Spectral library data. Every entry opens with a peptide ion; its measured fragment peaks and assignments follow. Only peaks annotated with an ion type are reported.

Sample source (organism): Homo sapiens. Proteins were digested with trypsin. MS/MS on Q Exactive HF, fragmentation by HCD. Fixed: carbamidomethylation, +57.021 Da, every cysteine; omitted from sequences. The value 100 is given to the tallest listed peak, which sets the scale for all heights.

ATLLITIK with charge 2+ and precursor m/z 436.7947
[129.102, 79.3] [y1-H2O];[130.086, 34.2] [y1-NH3]
[145.097, 90.9] [a2];[147.113, 95.1] [y1]
[173.092, 66.8] [b2];[260.197, 40.5] [y2]
[268.166, 42.9] [b3-H2O];[310.213, 36.4] [internal TLL-H2O]
[328.223, 22.3] [internal TLL];[361.244, 67.2] [y3]
[474.331, 67.5] [y4];[587.415, 100.0] [y5]
[700.496, 80.2] [y6]
ID confidence: 0.99

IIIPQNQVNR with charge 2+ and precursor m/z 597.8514
[175.119, 17.4] [y1];[183.149, 4.8] [internal IP-CO]
[199.180, 47.2] [a2];[211.144, 2.9] [internal IP]
[226.118, 9.0] [internal PQ];[227.175, 66.8] [b2]
[388.230, 3.2] [y3];[419.712, 9.6] [y7-NH3^2+]
[428.225, 56.3] [y7^2+];[484.766, 6.0] [y8^2+]
[630.331, 15.2] [y5];[741.362, 2.6] [y6-NH3]
[758.389, 9.2] [y6];[838.415, 4.1] [y7-NH3]
[855.443, 100.0] [y7];[968.526, 17.0] [y8]
ID confidence: 0.99